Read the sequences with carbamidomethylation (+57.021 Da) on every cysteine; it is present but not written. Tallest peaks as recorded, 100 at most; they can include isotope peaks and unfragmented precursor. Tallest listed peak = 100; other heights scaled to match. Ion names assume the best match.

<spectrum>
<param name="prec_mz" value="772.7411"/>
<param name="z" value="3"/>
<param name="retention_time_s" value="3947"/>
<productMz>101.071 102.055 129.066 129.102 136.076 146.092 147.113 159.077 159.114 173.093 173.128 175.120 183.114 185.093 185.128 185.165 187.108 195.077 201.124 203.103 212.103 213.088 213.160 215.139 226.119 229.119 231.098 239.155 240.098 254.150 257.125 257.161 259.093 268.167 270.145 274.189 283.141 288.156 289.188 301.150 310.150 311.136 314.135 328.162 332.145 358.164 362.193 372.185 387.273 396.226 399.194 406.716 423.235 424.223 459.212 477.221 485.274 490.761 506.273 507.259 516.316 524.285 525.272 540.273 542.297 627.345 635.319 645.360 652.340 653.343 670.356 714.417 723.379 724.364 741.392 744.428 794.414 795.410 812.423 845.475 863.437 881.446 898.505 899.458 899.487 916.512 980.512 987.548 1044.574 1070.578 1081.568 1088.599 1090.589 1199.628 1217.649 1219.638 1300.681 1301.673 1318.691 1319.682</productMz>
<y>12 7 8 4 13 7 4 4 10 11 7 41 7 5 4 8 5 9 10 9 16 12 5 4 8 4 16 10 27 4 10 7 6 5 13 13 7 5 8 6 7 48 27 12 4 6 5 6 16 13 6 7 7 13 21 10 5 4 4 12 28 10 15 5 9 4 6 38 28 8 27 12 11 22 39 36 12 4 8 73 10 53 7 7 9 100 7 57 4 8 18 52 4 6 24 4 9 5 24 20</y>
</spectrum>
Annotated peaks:
y1 +R 175.120
y2 +V 274.189
y3 +I 387.273
y4 +E 516.316
y5 +E 645.360
y6 +V 744.428
y7 +T 845.475
y8 +A 916.512
y9 +A 987.548
y10 +T 1088.599
y11 +E 1217.649
y12 +T 1318.691
b2 +QQ 257.125
b3 +A 328.162
b5 +LT 542.297
b6 +Q 670.356
b7 +A 741.392
b8 +A 812.423
b9 +S 899.458
y2-17 257.161
y5-18 627.345
y8-18 898.505
y8-17 899.487
y9-18(2+) 485.274
y10-18 1070.578
y11-18 1199.628
y12-18 1300.681
b2-17 240.098
b3-18 310.150
b3-17 311.136
b4-17 424.223
b5-18 524.285
b5-17 525.272
b6-18 652.340
b7-18 723.379
b7-17 724.364
b8-18 794.414
b9-18 881.446
b10-18 980.512
b11-18 1081.568
a1 101.071
internal AS 159.077
internal SV-28 159.114
internal TA 173.093
internal VT-28 173.128
internal VT-18 183.114
internal AL 185.128
internal IV-28 185.165
internal SV 187.108
internal VT 201.124
internal TE-28 203.103
internal TE-18 213.088
internal IV 213.160
internal LT 215.139
internal VE 229.119
internal TE 231.098
internal EE 259.093
internal SVT-18 270.145
internal TQA-18 283.141
internal SVT 288.156
internal TQA 301.150
internal TET-18 314.135
internal TET 332.145
internal VEE 358.164
internal TVEE 459.212
Imm-E 102.055
b6-18 13C 653.343
Potential peptides: {"QQALTQAASVTETAATVEEIVR": "99%"}
PTMs: none | Precursor error: +2.0 ppm | Share of listed intensity explained: 83% | Cleavages seen: 19 of 21 | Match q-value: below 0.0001 | Order not fixed by the main ion series: L4-T5

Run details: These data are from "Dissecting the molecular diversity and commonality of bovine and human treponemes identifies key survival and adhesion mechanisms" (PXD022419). The sample: material: cell pellet. Digest: trypsin. Analysis was carried out on Q Exactive.